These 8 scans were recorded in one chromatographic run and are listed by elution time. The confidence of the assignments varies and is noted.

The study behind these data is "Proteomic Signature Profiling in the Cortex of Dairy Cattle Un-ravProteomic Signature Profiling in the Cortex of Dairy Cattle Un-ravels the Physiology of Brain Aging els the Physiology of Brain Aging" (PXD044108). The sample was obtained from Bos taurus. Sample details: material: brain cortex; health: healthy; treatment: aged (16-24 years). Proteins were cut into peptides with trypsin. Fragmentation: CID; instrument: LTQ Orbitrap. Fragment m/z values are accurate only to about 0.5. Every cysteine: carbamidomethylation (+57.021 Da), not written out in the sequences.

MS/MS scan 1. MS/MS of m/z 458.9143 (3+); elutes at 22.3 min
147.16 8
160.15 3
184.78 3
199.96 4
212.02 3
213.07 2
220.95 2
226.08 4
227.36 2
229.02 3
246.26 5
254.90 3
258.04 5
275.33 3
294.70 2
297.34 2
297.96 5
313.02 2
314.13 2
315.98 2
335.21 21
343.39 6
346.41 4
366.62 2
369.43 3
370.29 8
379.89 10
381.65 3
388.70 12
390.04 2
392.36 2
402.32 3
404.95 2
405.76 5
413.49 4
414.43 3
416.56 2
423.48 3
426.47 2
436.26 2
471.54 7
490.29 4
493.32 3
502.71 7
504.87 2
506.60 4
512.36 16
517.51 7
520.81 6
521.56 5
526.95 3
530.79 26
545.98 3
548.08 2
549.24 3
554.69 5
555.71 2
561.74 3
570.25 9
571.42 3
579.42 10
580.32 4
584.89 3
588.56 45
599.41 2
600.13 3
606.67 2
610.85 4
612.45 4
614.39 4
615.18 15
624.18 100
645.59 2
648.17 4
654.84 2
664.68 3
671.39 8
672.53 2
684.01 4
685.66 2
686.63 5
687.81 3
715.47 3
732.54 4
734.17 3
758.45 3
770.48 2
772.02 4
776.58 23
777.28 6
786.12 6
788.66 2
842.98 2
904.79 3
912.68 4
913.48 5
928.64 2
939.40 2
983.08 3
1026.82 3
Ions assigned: y1+ (147.16), y3+ (335.21), y7-H2O++ (379.89), y7++ (388.70), y10++ (530.79), y11-H2O++ (579.42), y11++ (588.56), b6+ (599.41), b12++ or y12-H2O++ (615.18), y12++ (624.18), y7+ (776.58)
Top hit: KADGVKPQTN[+0.9840]STK
Certainty: 65%
Not ruled out: KADGVKPQ[+0.9840]TNSTK, probability 30%
Same sequence; the site is what is uncertain.
Protein match: Calcium/calmodulin-dependent protein kinase type II subunit beta (CAMK2B, Q3MHJ9)

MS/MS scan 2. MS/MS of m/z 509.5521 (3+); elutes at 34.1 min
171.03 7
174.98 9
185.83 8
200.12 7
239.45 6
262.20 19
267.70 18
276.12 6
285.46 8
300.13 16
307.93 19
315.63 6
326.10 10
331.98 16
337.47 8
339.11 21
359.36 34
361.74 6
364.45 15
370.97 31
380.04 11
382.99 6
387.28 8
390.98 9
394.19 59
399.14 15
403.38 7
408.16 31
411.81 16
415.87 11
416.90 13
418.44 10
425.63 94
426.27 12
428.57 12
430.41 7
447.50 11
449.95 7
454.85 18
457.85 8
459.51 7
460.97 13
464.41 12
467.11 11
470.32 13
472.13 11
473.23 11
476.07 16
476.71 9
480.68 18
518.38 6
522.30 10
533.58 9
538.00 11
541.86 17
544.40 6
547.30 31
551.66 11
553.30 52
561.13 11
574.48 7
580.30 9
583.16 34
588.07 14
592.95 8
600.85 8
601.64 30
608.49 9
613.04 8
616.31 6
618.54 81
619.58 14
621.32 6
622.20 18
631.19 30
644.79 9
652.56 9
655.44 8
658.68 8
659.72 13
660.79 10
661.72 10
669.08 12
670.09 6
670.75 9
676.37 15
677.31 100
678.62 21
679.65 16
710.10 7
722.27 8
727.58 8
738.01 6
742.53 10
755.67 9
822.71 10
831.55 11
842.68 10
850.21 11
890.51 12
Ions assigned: b2-H2O+ (171.03), b3+ (326.10), y6++ (339.11), b6++ (361.74), y7++ (403.38), y3+ (408.16), b7++ (425.63), y5+ (580.30), y10++ (601.64), y6+ (677.31), b6+ (722.27), b7+ (850.21)
Top hit: GMHVCHQPGN[+0.9840]TCK
Certainty: 85%
Not ruled out: GMHVCHQ[+0.9840]PGNTCK, probability 5%
Same sequence; the site is what is uncertain.
Chemical formula: C60H95N21O20S3 | Precursor error: +7.9 ppm | Cleavages seen: 5 of 12 | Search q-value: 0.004 | Protein match: Synaptophysin (SYP, P20488) | Order not shown by the fragments: G1-H3, V4-H6, G9-N10, T11-K13

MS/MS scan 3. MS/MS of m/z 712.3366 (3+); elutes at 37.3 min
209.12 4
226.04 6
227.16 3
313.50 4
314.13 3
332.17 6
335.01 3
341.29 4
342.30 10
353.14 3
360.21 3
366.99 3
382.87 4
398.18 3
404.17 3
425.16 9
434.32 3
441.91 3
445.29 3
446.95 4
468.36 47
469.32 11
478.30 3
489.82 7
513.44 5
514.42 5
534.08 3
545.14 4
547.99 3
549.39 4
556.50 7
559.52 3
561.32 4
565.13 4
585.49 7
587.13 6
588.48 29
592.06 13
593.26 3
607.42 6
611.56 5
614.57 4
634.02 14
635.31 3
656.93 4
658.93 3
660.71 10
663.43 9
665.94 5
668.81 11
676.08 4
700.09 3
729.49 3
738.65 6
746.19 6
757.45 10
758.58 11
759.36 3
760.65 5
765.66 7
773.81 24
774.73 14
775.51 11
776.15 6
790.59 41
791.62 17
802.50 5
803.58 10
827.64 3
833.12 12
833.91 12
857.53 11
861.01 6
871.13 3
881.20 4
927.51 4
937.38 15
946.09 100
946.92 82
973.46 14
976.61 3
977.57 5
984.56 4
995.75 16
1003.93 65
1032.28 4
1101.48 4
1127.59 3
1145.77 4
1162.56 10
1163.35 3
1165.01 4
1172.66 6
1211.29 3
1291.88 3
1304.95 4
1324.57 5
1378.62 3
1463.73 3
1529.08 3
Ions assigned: y3+ (332.17), b3+ (341.29), y13-H2O+++ (425.16), y5-H2O+ (513.44), b5+ (585.49), y6+ (588.48), b20+++ or y20-H2O+++ (663.43), b7+ (757.45), b15++ (773.81), y8+ (790.59), y8+ isotope (791.62), b16++ (802.50), y17++ (833.12), b17-H2O++ (857.53), y19-H2O++ or y19-NH3++ (937.38), y19++ (946.09), y10+ (976.61), y20++ (1003.93), y12+ (1162.56)
Top hit: KDPEDTASKGESVSDGQAGQK at M+1
Certainty: 99%
Not ruled out: -
Chemical formula: C85H140N26O38 | Cleavages seen: 12 of 20 | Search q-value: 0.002 | Protein match: Brain enriched myelin associated protein 1 (BCAS1, A0A3Q1LQB6) | Order not shown by the fragments: T6-A7, S8-K9, G10-E11, S12-V13, S14-D15, Q17-A18, G19-K21

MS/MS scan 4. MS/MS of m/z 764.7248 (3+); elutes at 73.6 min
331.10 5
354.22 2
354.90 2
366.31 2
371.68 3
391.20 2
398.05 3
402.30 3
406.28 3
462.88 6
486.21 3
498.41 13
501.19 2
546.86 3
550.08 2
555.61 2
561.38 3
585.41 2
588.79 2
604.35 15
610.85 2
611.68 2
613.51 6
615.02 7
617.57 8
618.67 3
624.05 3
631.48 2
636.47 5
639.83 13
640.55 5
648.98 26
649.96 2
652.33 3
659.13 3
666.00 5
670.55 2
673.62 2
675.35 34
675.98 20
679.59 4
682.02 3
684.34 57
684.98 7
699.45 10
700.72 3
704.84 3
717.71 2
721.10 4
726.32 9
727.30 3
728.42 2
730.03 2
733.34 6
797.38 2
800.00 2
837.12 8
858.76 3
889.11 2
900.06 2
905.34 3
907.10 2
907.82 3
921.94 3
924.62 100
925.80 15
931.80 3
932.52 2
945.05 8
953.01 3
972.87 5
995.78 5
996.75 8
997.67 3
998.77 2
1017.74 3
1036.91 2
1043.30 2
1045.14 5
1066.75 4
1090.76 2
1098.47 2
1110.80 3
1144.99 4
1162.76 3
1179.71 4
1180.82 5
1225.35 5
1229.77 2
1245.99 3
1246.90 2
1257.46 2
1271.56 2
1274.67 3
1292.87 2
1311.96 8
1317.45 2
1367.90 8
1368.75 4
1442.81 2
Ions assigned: no ion series assigned
Top hit: no peptide assigned

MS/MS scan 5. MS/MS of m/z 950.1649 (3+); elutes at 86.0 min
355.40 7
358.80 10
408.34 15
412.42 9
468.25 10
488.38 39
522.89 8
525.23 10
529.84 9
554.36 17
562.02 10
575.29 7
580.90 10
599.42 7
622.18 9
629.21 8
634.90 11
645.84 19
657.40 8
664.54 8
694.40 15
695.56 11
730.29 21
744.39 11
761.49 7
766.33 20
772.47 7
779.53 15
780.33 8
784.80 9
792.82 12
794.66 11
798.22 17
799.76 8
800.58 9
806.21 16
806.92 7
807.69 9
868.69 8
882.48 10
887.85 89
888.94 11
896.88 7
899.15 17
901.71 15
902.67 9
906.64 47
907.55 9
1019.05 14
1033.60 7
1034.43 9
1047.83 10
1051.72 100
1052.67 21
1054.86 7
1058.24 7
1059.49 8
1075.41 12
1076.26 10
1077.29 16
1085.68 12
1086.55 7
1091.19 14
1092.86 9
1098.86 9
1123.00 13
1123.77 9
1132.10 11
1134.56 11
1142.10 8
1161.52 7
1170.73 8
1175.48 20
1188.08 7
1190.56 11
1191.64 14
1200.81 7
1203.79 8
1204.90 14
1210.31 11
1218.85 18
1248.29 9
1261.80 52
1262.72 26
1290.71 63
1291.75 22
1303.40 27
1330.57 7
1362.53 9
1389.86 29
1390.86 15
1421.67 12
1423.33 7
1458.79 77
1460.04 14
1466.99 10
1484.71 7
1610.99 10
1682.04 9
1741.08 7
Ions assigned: b4+ (355.40), y4+ (412.42), b5+ (468.25), y17+++ (529.84), y6+ (554.36), y14++ (645.84), y16++ (730.29), y8+ (766.33), b15++ (779.53), y27+++ (887.85), y11-H2O+ (1033.60), y11+ (1051.72), y11+ isotope (1052.67), y22++ (1077.29), y23++ (1134.56), y24++ (1190.56), b25++ (1218.85), b12+ (1261.80), b12+ isotope (1262.72), y14+ (1290.71), y14+ isotope (1291.75), b13+ (1389.86), b13+ isotope (1390.86), y16+ (1458.79)
Top hit: ADPALLNN[+0.9840]HSNLKPAPAAPSTPDAAPAPK at M+1
Certainty: 50%
Not ruled out: ADPALLN[+0.9840]NHSNLKPAPAAPSTPDAAPAPK at M+1, probability 35%
Protein match: Cell cycle exit and neuronal differentiation 1 (CEND1, Q08DC9)

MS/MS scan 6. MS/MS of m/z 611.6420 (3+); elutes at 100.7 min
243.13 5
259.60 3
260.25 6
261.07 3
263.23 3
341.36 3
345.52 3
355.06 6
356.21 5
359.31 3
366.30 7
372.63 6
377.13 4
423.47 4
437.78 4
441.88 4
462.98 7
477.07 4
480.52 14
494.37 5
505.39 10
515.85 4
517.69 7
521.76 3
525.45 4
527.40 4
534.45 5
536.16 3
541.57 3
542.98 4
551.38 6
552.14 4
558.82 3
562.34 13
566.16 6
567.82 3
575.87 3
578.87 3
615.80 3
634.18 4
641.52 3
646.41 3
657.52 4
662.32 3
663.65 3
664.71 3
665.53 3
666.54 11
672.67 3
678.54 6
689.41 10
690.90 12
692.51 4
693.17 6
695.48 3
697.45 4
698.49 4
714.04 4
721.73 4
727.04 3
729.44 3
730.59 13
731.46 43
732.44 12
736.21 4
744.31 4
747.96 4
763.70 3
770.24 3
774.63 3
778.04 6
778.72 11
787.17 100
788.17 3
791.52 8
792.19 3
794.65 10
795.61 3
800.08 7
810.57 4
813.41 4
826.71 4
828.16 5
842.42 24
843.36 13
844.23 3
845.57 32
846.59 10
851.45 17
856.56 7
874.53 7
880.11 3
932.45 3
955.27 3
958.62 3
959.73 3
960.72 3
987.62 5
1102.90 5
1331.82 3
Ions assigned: b2+ (260.25), b7++ (437.78), b8++ (494.37), y4+ (505.39), b9++ (551.38), y11++ (666.54), y12++ (730.59), y6+ (731.46), y6+ isotope (732.44), y13++ (787.17), y14-H2O++ or y14-NH3++ (842.42), y7+ (845.57), y7+ isotope (846.59), b7+ (874.53), y8+ (958.62), b8+ (987.62), y11+ (1331.82)
Top hit: MQLKPM[+15.9949]EINPEMLNK at M+1
Certainty: 65%
Not ruled out: MQLKPM[+15.9949]EIN[+0.9840]PEMLNK, probability 25%
A deamidated peptide is hard to tell from a heavier isotope of the unmodified one.
Protein match: Ubiquitin carboxyl-terminal hydrolase isozyme L1 (UCHL1, P23356)

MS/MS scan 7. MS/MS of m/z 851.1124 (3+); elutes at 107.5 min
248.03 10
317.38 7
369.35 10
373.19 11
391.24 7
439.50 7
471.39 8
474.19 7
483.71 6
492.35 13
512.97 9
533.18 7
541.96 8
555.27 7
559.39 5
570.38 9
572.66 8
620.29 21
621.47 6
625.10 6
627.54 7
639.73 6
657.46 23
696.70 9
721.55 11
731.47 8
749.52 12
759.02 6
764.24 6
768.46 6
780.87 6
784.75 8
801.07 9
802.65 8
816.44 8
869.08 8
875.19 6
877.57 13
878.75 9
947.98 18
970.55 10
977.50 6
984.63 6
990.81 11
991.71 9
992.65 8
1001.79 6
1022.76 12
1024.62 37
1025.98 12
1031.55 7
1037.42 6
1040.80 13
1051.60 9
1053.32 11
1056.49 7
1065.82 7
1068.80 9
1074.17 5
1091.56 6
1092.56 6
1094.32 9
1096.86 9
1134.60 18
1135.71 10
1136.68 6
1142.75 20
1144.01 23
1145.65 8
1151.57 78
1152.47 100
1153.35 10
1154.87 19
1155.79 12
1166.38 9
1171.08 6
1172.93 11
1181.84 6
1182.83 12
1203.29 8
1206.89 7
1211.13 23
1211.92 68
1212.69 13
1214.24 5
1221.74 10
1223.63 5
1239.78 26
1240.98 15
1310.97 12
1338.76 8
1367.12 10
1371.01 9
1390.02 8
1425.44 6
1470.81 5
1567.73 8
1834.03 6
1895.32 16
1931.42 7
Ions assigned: y2+ (248.03), y8++ (439.50), b5+ (471.39), y4-H2O+ (474.19), y4+ (492.35), y9++ (512.97), b6+ (570.38), y5+ (620.29), y5+ isotope (621.47), b7+ (657.46), y8+ (877.57), y8+ isotope (878.75), y18++ (990.81), y9+ (1024.62), b21++ (1094.32), b11+ (1096.86), y10-H2O+ (1134.60), y10-H2O+ isotope (1135.71), b22-H2O++ (1142.75), y22-H2O++ (1145.65), b22++ (1151.57), y10+ (1152.47), y10+ isotope (1153.35), y22++ (1154.87), y23++ (1211.13), y11-H2O+ (1221.74), y11+ (1239.78), b13+ (1310.97), y12+ (1338.76)
Top hit: KLGGDVSPTQIDVSQFGSLKEDTK at M+2
Certainty: 98%
Not ruled out: -
Chemical formula: C110H181N29O40 | Cleavages seen: 15 of 23 | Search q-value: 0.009 | Protein match: Microtubule associated protein 1B (MAP1B, A0A3Q1MTY6) | Order not shown by the fragments: G3-D5, P8-I11, G17-L19, T23-K24

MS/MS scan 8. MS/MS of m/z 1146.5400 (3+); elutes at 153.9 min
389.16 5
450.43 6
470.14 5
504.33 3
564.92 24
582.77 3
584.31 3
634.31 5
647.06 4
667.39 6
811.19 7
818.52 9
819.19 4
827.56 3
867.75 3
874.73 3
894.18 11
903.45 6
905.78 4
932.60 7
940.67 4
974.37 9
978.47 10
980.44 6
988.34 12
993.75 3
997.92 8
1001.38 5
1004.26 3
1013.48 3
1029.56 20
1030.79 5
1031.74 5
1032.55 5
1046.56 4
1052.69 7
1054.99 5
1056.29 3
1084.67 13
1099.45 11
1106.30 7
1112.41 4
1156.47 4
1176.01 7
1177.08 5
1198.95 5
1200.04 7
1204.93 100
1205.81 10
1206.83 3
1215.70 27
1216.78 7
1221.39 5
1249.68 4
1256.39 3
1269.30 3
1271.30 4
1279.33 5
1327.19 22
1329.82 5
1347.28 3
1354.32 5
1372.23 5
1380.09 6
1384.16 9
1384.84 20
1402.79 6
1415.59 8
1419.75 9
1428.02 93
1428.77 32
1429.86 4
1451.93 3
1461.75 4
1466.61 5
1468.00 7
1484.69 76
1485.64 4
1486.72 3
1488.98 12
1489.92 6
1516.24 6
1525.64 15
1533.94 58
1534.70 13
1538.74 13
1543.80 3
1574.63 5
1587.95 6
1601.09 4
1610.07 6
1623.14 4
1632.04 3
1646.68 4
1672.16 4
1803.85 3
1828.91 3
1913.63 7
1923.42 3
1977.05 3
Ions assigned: y4+ (504.33), y13++ (818.52), y15++ (932.60), b10+ (1029.56), y20++ (1204.93), y10+ (1215.70), y10+ isotope (1216.78), y22++ (1327.19), y23++ (1384.84), y24++ (1428.02), b14+ (1461.75), b26++ (1468.00), y25++ (1484.69), y12+ (1488.98), y12+ isotope (1489.92), b27++ or y26-H2O++ (1525.64), y26++ (1533.94), y16+ (1977.05)
Top hit: SPSVVISDDEPGYDLN[+0.9840]LFCIPNHYAEDLEK
Certainty: 85%
Not ruled out: SPSVVISDDEPGYDLNLFCIPN[+0.9840]HYAEDLEK, probability 10%
Same sequence; the site is what is uncertain.
Chemical formula: C152H225N35O54S | Precursor error: +9.4 ppm | Cleavages seen: 12 of 29 | Protein match: Hypoxanthine-guanine phosphoribosyltransferase (HPRT1, Q3SZ18) | Order not shown by the fragments: S1-V4, D9-E10, P11-D14, N16-L17, C19-I20, P21-E26, D27-K30